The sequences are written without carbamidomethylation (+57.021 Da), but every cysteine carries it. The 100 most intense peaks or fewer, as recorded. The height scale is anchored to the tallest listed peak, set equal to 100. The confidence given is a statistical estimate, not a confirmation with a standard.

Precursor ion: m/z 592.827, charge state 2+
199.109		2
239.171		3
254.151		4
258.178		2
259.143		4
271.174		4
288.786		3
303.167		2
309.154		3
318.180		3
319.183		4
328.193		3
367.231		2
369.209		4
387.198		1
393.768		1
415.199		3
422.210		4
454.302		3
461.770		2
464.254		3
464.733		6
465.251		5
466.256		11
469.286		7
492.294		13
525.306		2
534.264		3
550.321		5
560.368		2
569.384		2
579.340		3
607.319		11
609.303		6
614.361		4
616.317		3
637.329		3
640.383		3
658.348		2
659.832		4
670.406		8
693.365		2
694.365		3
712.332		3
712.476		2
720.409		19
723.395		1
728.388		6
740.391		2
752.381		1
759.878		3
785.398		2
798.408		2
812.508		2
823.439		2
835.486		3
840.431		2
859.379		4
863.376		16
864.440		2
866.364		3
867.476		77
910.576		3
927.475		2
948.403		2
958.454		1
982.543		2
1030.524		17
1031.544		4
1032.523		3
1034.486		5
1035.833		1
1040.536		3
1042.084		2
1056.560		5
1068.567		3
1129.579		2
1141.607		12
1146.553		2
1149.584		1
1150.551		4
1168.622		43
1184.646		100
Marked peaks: none
Suggested sequence: no confident match
Precursor neutral mass: 1183.639 Da

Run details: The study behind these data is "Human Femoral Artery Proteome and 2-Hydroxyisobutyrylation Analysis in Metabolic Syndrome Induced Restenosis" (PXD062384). The biological source of the sample is Homo sapiens. Proteins were proteolysed with trypsin. The instrument was timsTOF Pro. Charge deconvolution was applied to those fragments whose charge was readable.